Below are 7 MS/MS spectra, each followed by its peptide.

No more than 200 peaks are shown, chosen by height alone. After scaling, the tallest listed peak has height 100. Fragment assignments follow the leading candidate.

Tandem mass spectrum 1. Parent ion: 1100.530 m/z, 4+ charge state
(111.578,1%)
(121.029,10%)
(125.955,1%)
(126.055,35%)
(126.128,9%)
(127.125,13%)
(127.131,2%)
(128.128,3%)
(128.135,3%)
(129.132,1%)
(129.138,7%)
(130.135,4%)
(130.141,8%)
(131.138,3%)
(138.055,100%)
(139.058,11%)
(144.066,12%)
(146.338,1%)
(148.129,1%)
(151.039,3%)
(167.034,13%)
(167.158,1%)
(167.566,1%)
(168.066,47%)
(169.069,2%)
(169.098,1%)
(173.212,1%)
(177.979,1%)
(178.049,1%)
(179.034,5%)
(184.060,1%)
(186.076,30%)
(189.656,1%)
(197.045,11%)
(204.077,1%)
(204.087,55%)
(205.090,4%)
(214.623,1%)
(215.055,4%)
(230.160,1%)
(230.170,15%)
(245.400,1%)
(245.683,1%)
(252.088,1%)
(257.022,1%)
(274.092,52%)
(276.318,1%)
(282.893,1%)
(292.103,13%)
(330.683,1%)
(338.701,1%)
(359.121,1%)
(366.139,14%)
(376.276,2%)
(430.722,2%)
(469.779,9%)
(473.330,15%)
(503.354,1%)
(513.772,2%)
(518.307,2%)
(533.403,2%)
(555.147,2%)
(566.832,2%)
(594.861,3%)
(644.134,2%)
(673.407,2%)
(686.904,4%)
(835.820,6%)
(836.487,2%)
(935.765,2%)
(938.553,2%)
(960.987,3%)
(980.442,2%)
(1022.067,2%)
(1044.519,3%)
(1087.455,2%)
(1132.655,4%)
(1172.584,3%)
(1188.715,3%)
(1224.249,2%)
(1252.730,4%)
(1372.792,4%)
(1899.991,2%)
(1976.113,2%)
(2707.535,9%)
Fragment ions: 376.276 [y1 +K(tmt)] | 473.330 [y2 +P] | 673.407 [y4 +EA] | 938.553 [y7 +PPA] | 469.779 [y7 2+] | 518.307 [y8 2+ +P] | 1132.655 [y9 +P] | 566.832 [y9 2+] | 1188.715 [b7] | 594.861 [b7 2+] | 1372.792 [b9 +PS] | 686.904 [b9 2+] | 138.055 [ox HexNAc fragment] | 144.066 [ox HexNAc fragment] | 168.066 [ox HexNAc-2H2O] | 186.076 [ox HexNAc-H2O] | 204.087 [ox HexNAc] | 274.092 [ox NeuAc-H2O] | 292.103 [ox NeuAc] | 366.139 [ox HexHexNAc] | 1252.730 [Y0 2+] | 2707.535 [Y1] | 169.098 [internal AP] | 230.170 [cleaved tag] | 126.128 [reporter] | 127.125 [reporter] | 127.131 [reporter] | 128.128 [reporter] | 128.135 [reporter] | 129.132 [reporter] | 129.138 [reporter] | 130.135 [reporter] | 130.141 [reporter] | 131.138 [reporter] | 139.058 [ox HexNAc fragment iso1] | 169.069 [ox HexNAc-2H2O iso1] | 205.090 [ox HexNAc iso1]
Plausible peptides: {"(tmt)-FQPSAK(tmt)APSPPPPAEAPK(tmt) with O-linked sugar of composition HexNAc2Hex2NeuAc4 (+1894.646 Da) (unlocalised)": 0.90}

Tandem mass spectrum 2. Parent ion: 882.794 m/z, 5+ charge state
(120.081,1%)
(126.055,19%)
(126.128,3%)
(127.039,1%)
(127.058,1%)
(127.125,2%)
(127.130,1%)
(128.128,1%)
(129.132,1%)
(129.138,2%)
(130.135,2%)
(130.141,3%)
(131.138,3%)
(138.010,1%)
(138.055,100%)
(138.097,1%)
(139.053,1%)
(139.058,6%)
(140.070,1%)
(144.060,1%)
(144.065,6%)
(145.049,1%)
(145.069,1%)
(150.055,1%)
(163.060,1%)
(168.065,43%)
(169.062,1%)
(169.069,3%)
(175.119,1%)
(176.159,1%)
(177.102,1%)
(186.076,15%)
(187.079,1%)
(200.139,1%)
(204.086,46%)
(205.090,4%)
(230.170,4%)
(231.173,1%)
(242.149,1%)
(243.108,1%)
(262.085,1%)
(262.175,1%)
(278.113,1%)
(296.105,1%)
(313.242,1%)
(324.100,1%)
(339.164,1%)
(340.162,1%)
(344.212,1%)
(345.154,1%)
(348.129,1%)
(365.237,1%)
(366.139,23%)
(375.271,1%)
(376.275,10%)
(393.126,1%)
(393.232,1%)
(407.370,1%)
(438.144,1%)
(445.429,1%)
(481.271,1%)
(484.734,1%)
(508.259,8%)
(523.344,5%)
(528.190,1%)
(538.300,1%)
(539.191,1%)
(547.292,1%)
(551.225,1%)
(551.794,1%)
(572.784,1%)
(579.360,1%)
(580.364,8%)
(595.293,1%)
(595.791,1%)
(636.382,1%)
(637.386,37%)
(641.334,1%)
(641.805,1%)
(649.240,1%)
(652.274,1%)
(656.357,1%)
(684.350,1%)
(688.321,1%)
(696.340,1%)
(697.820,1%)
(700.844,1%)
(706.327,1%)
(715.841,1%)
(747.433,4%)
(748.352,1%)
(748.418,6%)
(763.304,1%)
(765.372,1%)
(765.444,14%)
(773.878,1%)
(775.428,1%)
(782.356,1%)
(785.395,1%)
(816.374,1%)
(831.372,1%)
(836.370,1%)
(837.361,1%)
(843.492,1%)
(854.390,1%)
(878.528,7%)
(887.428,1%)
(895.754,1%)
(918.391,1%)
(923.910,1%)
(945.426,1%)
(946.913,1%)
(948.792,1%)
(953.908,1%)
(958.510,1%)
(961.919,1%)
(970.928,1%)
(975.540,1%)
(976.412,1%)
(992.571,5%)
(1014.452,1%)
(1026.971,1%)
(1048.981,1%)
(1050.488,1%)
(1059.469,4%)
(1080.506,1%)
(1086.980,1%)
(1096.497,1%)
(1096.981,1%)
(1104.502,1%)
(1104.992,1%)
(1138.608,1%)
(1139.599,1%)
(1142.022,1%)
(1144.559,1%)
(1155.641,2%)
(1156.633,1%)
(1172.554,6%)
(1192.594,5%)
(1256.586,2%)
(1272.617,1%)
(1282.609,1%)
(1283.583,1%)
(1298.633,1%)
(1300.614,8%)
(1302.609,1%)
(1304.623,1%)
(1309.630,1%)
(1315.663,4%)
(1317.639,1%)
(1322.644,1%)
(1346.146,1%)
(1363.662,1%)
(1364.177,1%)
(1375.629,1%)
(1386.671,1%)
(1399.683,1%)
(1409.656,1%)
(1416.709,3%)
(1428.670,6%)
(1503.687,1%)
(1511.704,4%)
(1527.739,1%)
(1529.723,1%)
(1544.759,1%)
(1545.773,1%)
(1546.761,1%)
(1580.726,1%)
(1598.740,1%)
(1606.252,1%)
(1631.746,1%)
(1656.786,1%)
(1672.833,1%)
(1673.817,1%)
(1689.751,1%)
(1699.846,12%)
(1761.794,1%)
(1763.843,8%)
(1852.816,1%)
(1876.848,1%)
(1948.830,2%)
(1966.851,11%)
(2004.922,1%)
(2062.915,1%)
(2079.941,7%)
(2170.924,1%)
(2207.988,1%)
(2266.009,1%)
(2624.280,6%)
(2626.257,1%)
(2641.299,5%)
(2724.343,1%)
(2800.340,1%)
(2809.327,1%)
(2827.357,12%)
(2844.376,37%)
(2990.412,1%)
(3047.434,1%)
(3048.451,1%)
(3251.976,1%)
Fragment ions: 376.275 [y1 +K(tmt)] | 523.344 [y2 +F] | 580.364 [y3 +G] | 637.386 [y4 +G] | 765.444 [y5 +Q] | 878.528 [y6 +L] | 992.571 [y7 +N] | 1155.641 [y8 +Y] | 1315.663 [y9 +C(cam)] | 1416.709 [y10 +T] | 1544.759 [y11 +Q] | 748.418 [y5-NH3] | 975.540 [y7-NH3] | 138.055 [ox HexNAc fragment] | 144.065 [ox HexNAc fragment] | 168.065 [ox HexNAc-2H2O] | 186.076 [ox HexNAc-H2O] | 204.086 [ox HexNAc] | 366.139 [ox HexHexNAc] | 2641.299 [Y0] | 2844.376 [Y1] | 2990.412 [Y1+Fuc] | 3047.434 [Y2] | 242.149 [internal LQ] | 243.108 [internal QGG] | 262.085 [internal TC(cam)] | 278.113 [internal YN] | 296.105 [internal C(cam)Y-CO] | 324.100 [internal C(cam)Y] | 438.144 [internal C(cam)YN] | 539.191 [internal TC(cam)YN] | 551.225 [internal C(cam)YNL] | 230.170 [cleaved tag] | 126.128 [reporter] | 127.125 [reporter] | 127.130 [reporter] | 128.128 [reporter] | 129.132 [reporter] | 129.138 [reporter] | 130.135 [reporter] | 130.141 [reporter] | 131.138 [reporter] | 139.058 [ox HexNAc fragment iso1] | 145.069 [ox HexNAc fragment iso1] | 169.069 [ox HexNAc-2H2O iso1] | 187.079 [ox HexNAc-H2O iso1] | 205.090 [ox HexNAc iso1] | 231.173 [cleaved tag iso1] | 1545.773 [y11 iso1] | 3048.451 [Y2 iso1]
Plausible peptides: {"(tmt)-N(HexNAc4Hex5Fuc1)HTC(cam)NLQQTC(cam)YNLQGGFK(tmt)": 0.90}
Bond coverage: 11 of 17
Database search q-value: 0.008
Source protein: Fibulin-5 (FBLN5, Q9UBX5)
Residues whose order the peaks leave open: N1-Q7

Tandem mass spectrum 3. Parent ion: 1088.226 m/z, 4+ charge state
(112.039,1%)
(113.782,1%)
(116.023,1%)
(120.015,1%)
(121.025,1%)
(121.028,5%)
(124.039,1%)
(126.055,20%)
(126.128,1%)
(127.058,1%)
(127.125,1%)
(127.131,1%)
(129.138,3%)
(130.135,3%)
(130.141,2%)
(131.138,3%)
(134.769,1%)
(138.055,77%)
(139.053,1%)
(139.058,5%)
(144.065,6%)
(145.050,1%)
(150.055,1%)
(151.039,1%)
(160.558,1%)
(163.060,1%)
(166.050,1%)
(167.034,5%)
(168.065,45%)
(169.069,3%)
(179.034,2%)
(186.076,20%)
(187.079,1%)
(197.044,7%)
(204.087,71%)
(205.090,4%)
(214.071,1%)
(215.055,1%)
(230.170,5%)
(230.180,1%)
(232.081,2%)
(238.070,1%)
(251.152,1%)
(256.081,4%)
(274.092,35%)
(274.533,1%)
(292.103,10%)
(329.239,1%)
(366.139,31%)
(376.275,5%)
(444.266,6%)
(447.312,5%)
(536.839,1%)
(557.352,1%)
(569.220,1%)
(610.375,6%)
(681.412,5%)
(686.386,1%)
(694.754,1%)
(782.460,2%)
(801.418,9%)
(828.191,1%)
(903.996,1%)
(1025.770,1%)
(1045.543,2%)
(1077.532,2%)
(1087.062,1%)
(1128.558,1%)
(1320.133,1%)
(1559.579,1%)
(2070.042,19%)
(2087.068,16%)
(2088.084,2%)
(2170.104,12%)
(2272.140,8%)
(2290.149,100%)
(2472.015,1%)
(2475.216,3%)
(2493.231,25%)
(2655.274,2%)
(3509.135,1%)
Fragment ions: 376.275 [y1 +K(tmt)] | 447.312 [y2 +A] | 610.375 [y3 +Y] | 681.412 [y4 +A] | 782.460 [y5 +T] | 329.239 [b1 +(tmt)-V] | 444.266 [b2 +D] | 557.352 [b3 +L] | 686.386 [b4 +E] | 801.418 [b5 +D] | 1077.532 [b7 +FE] | 138.055 [ox HexNAc fragment] | 144.065 [ox HexNAc fragment] | 168.065 [ox HexNAc-2H2O] | 186.076 [ox HexNAc-H2O] | 204.087 [ox HexNAc] | 274.092 [ox NeuAc-H2O] | 292.103 [ox NeuAc] | 366.139 [ox HexHexNAc] | 2087.068 [Y0] | 2290.149 [Y1] | 2493.231 [Y2] | 2655.274 [Y3] | 230.170 [cleaved tag] | 126.128 [reporter] | 127.125 [reporter] | 127.131 [reporter] | 129.138 [reporter] | 130.135 [reporter] | 130.141 [reporter] | 131.138 [reporter] | 139.058 [ox HexNAc fragment iso1] | 169.069 [ox HexNAc-2H2O iso1] | 187.079 [ox HexNAc-H2O iso1] | 205.090 [ox HexNAc iso1] | 2088.084 [Y0 iso1]
Plausible peptides: {"(tmt)-VDLEDFENNTAYAK(tmt) carrying about 2263 Da of N-glycan of unsettled composition": 0.90}

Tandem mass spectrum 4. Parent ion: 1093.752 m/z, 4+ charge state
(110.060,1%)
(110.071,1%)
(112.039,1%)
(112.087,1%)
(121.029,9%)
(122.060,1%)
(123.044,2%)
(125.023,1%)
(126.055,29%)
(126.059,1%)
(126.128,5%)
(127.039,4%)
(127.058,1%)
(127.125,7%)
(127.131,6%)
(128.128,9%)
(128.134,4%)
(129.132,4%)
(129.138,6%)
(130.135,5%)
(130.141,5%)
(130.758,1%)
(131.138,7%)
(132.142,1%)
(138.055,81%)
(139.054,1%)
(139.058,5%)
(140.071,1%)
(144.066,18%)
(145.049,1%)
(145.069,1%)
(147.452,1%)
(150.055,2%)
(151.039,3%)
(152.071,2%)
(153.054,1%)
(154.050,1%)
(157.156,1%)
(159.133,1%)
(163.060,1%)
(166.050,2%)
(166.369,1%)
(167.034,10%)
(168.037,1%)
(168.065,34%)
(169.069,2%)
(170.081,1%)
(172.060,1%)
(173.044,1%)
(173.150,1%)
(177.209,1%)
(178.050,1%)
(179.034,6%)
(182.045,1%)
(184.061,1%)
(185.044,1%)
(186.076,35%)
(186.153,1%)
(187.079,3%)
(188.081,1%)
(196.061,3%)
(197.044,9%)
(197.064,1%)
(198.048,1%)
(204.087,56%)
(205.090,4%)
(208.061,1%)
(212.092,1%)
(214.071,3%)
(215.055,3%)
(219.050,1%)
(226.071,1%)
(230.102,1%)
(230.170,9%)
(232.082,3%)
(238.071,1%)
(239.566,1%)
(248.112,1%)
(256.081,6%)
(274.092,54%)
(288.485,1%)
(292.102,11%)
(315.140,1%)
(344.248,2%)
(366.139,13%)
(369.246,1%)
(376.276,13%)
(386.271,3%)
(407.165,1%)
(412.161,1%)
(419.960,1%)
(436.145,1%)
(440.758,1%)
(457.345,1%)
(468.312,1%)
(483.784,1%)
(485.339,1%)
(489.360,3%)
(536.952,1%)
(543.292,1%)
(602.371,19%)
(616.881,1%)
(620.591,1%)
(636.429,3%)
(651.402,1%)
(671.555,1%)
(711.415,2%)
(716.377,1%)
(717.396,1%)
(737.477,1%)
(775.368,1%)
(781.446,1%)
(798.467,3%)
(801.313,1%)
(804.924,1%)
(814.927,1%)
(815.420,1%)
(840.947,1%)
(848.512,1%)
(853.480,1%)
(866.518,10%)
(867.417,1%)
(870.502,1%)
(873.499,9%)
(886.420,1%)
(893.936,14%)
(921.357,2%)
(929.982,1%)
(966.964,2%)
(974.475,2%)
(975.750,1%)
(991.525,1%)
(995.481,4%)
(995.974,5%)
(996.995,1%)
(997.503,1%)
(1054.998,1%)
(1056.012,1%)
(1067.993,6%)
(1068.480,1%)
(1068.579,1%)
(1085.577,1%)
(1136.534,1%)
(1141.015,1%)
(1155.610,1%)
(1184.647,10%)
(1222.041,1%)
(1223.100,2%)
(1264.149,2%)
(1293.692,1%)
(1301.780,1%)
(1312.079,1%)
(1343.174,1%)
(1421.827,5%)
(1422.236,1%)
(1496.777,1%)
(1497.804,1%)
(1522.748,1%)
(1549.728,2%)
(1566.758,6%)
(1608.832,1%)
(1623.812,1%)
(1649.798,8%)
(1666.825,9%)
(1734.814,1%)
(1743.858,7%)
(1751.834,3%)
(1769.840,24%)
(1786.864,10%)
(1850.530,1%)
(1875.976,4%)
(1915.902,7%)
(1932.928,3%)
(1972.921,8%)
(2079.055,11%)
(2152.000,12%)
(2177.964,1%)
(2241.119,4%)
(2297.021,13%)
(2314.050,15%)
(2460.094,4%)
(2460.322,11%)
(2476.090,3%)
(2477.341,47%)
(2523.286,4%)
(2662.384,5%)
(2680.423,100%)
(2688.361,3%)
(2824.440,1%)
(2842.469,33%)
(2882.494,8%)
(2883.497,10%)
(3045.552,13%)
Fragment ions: 376.276 [y1 +K(tmt)] | 602.371 [y3 +PE] | 873.499 [y5 +RD] | 1184.647 [y8 +VPD] | 386.271 [b1 +(tmt)-R] | 485.339 [b2 +V] | 798.467 [b5 +PSE] | 1875.976 [b15] | 138.055 [ox HexNAc fragment] | 144.066 [ox HexNAc fragment] | 168.065 [ox HexNAc-2H2O] | 186.076 [ox HexNAc-H2O] | 204.087 [ox HexNAc] | 274.092 [ox NeuAc-H2O] | 292.102 [ox NeuAc] | 366.139 [ox HexHexNAc] | 2477.341 [Y0] | 2680.423 [Y1] | 112.087 [immonium R-NH3] | 230.170 [cleaved tag] | 126.128 [reporter] | 127.125 [reporter] | 127.131 [reporter] | 128.128 [reporter] | 128.134 [reporter] | 129.132 [reporter] | 129.138 [reporter] | 130.135 [reporter] | 130.141 [reporter] | 131.138 [reporter] | 132.142 [reporter iso1] | 139.058 [ox HexNAc fragment iso1] | 145.069 [ox HexNAc fragment iso1] | 169.069 [ox HexNAc-2H2O iso1] | 187.079 [ox HexNAc-H2O iso1] | 188.081 [ox HexNAc-H2O iso2] | 205.090 [ox HexNAc iso1]
Plausible peptides: {"(tmt)-RVPSEAPPTEVPDRDPEK(tmt) plus O-linked sugar of composition HexNAc2Hex2NeuAc4 (+1894.646 Da), site not determined": 0.90}

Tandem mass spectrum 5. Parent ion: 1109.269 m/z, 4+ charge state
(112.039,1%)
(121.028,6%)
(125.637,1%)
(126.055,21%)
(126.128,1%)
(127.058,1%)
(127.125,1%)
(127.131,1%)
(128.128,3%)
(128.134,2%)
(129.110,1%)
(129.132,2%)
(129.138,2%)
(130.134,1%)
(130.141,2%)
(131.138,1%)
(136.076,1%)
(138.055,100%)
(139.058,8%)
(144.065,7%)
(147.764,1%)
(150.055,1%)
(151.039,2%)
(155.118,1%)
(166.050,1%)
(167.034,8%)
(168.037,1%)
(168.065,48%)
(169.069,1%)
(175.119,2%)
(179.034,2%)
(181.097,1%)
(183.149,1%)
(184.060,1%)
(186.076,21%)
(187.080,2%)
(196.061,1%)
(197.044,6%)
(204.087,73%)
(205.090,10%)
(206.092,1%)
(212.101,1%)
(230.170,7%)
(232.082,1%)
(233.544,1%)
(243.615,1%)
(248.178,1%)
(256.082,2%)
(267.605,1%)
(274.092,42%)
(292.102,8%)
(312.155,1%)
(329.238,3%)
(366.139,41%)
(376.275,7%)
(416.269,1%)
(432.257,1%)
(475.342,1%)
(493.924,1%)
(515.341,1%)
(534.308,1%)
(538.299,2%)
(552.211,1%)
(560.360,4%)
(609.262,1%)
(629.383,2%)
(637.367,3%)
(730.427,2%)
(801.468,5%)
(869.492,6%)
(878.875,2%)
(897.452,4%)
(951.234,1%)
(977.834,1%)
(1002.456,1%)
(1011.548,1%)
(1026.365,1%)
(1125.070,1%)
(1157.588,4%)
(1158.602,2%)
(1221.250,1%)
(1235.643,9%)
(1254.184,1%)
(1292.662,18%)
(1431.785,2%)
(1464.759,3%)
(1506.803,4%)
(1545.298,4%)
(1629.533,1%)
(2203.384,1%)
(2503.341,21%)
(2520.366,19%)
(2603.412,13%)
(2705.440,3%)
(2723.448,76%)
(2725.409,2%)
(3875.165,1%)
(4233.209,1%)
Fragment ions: 175.119 [y1 +R] | 538.299 [y4 +TVY] | 637.367 [y5 +V] | 897.452 [y7 +ME] | 1235.643 [y10 +PQL] | 1292.662 [y11 +G] | 1506.803 [y13 +TL] | 329.238 [b1 +(tmt)-V] | 416.269 [b2 +S] | 629.383 [b4 +VN] | 730.427 [b5 +T] | 801.468 [b6 +A] | 138.055 [ox HexNAc fragment] | 144.065 [ox HexNAc fragment] | 168.065 [ox HexNAc-2H2O] | 186.076 [ox HexNAc-H2O] | 204.087 [ox HexNAc] | 274.092 [ox NeuAc-H2O] | 292.102 [ox NeuAc] | 366.139 [ox HexHexNAc] | 2520.366 [Y0] | 2723.448 [Y1] | 136.076 [immonium Y] | 230.170 [cleaved tag] | 126.128 [reporter] | 127.125 [reporter] | 127.131 [reporter] | 128.128 [reporter] | 128.134 [reporter] | 129.132 [reporter] | 129.138 [reporter] | 130.134 [reporter] | 130.141 [reporter] | 131.138 [reporter] | 139.058 [ox HexNAc fragment iso1] | 169.069 [ox HexNAc-2H2O iso1] | 187.080 [ox HexNAc-H2O iso1] | 205.090 [ox HexNAc iso1] | 206.092 [ox HexNAc iso2]
Plausible peptides: {"(tmt)-VSVNTAN(HexNAc4Hex5NeuAc1)VTLGPQLMEVTVYR": 0.90}
Bond coverage: 12 of 20
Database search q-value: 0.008
Source protein: Transmembrane glycoprotein NMB (GPNMB, Q14956)
Residues whose order the peaks leave open: V3-N4, N7-V8, T9-L10, P12-L14, M15-E16, T18-Y20

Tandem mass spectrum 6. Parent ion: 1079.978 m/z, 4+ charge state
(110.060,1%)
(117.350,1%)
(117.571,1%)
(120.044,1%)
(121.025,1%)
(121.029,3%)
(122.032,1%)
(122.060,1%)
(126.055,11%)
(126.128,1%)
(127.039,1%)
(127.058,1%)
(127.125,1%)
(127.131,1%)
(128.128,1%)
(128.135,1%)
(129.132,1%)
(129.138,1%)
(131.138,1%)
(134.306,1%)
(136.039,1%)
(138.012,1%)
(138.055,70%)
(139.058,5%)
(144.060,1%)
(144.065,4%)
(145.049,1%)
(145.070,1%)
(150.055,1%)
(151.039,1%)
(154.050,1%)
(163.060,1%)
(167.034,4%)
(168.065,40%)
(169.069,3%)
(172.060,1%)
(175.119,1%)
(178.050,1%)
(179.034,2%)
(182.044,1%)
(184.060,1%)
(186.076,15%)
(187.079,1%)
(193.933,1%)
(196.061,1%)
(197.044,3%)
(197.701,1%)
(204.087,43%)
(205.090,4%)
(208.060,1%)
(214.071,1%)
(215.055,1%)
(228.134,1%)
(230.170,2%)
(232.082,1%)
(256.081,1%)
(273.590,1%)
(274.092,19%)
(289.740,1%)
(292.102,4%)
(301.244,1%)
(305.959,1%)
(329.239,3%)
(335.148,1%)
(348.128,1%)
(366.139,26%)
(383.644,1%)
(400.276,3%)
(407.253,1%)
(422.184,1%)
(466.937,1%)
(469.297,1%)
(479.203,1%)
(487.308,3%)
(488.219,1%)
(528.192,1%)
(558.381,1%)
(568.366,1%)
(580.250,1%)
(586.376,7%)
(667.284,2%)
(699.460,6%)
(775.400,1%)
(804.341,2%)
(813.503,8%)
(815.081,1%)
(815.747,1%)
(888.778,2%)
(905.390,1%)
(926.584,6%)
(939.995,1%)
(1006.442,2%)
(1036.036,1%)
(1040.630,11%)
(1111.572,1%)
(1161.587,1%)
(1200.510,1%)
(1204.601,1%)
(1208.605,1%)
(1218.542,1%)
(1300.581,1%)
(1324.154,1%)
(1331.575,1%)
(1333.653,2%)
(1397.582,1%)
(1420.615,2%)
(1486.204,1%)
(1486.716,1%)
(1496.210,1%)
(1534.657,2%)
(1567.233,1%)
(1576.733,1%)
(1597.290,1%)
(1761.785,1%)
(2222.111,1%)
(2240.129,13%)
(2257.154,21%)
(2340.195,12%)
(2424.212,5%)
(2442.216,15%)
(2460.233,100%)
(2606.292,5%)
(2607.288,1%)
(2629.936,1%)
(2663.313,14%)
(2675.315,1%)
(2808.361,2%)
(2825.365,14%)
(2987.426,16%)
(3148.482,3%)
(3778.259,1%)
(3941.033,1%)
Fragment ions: 479.203 [y4] | 580.250 [y5 +T] | 667.284 [y6 +S] | 804.341 [y7 +H] | 1006.442 [y9 +TT] | 329.239 [b1 +(tmt)-V] | 400.276 [b2 +A] | 487.308 [b3 +S] | 586.376 [b4 +V] | 699.460 [b5 +I] | 813.503 [b6 +N] | 926.584 [b7 +I] | 1040.630 [b8 +N] | 1200.510 [y11-NH3] | 568.366 [b4-H2O] | 558.381 [a4] | 138.055 [ox HexNAc fragment] | 144.065 [ox HexNAc fragment] | 168.065 [ox HexNAc-2H2O] | 186.076 [ox HexNAc-H2O] | 204.087 [ox HexNAc] | 274.092 [ox NeuAc-H2O] | 292.102 [ox NeuAc] | 366.139 [ox HexHexNAc] | 2257.154 [Y0] | 2460.233 [Y1] | 2606.292 [Y1+Fuc] | 2663.313 [Y2] | 2825.365 [Y3] | 2987.426 [Y4] | 228.134 [internal IN] | 230.170 [cleaved tag] | 126.128 [reporter] | 127.125 [reporter] | 127.131 [reporter] | 128.128 [reporter] | 128.135 [reporter] | 129.132 [reporter] | 129.138 [reporter] | 131.138 [reporter] | 139.058 [ox HexNAc fragment iso1] | 145.070 [ox HexNAc fragment iso1] | 169.069 [ox HexNAc-2H2O iso1] | 187.079 [ox HexNAc-H2O iso1] | 205.090 [ox HexNAc iso1] | 2607.288 [Y1+Fuc iso1]
Plausible peptides: {"(tmt)-VASVININPN(HexNAc4Hex5Fuc1NeuAc1)TTHSTGSC(cam)R": 0.90}
Bond coverage: 13 of 18
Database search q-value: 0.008
Source protein: Lysosome-associated membrane glycoprotein 2 (LAMP2, P13473)
Residues whose order the peaks leave open: P9-N10, G16-R19

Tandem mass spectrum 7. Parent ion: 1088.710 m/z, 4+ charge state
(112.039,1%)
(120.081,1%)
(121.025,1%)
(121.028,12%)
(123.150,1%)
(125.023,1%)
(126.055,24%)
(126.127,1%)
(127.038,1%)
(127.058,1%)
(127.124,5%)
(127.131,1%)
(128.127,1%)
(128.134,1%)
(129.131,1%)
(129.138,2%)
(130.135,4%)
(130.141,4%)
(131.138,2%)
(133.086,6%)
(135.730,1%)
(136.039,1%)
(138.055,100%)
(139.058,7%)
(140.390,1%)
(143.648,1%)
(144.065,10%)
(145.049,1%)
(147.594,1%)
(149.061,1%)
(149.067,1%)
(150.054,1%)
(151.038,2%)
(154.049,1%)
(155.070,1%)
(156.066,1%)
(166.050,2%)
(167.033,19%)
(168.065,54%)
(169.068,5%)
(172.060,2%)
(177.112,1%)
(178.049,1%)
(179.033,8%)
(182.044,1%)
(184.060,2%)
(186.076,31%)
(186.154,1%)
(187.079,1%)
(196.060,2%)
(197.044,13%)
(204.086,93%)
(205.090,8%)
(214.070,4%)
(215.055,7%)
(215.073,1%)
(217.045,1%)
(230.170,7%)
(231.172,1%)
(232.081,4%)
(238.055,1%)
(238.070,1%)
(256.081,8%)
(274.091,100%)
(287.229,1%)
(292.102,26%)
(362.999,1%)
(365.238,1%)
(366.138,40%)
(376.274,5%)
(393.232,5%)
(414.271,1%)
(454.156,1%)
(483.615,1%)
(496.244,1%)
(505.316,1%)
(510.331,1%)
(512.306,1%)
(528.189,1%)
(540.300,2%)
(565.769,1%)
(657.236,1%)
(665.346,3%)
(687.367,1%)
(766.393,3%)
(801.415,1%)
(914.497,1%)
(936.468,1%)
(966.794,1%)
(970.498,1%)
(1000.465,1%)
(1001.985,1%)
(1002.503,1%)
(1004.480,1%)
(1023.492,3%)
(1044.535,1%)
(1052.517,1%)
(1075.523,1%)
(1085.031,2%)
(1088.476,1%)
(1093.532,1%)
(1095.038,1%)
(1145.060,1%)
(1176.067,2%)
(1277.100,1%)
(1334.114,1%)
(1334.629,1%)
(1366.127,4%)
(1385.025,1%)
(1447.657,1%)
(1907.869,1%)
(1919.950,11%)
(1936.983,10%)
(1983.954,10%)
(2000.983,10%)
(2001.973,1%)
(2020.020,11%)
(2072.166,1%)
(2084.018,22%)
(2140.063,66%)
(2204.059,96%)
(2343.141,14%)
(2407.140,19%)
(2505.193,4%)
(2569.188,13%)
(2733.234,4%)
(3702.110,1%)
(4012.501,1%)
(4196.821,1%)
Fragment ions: 376.274 [y1 +K(tmt)] | 505.316 [y2 +E] | 665.346 [y3 +C(cam)] | 766.393 [y4 +T] | 1000.465 [y6 +SM(ox)] | 393.232 [b1 +(tmt)-Y] | 540.300 [b2 +F] | 687.367 [b3 +F] | 801.415 [b4 +N] | 936.468 [y6-CH4SO] | 1023.492 [y7-CH4SO] | 138.055 [ox HexNAc fragment] | 144.065 [ox HexNAc fragment] | 168.065 [ox HexNAc-2H2O] | 186.076 [ox HexNAc-H2O] | 204.086 [ox HexNAc] | 366.138 [ox HexHexNAc] | 528.189 [ox Hex2HexNAc] | 1366.127 [Y4 2+] | 2000.983 [Y0] | 2204.059 [Y1] | 2407.140 [Y2] | 2569.188 [Y3] | 230.170 [cleaved tag] | 126.127 [reporter] | 127.124 [reporter] | 127.131 [reporter] | 128.127 [reporter] | 128.134 [reporter] | 129.131 [reporter] | 129.138 [reporter] | 130.135 [reporter] | 130.141 [reporter] | 131.138 [reporter] | 139.058 [ox HexNAc fragment iso1] | 169.068 [ox HexNAc-2H2O iso1] | 187.079 [ox HexNAc-H2O iso1] | 205.090 [ox HexNAc iso1] | 231.172 [cleaved tag iso1] | 2001.973 [Y0 iso1]
Plausible peptides: {"(tmt)-YFFNLSSM(ox)TC(cam)EK(tmt) with an N-glycan of about 2351 Da, composition not settled": 0.90}

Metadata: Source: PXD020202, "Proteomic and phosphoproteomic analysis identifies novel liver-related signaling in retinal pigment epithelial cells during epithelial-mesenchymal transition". organism=Homo sapiens. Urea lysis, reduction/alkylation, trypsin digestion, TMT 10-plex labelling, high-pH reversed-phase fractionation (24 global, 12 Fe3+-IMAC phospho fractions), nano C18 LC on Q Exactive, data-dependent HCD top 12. Cleaved with trypsin. Tandem mass spectra were obtained on Q Exactive. The peak lists were processed by MaxQuant, which moves fragments of known charge to their 1+ m/z.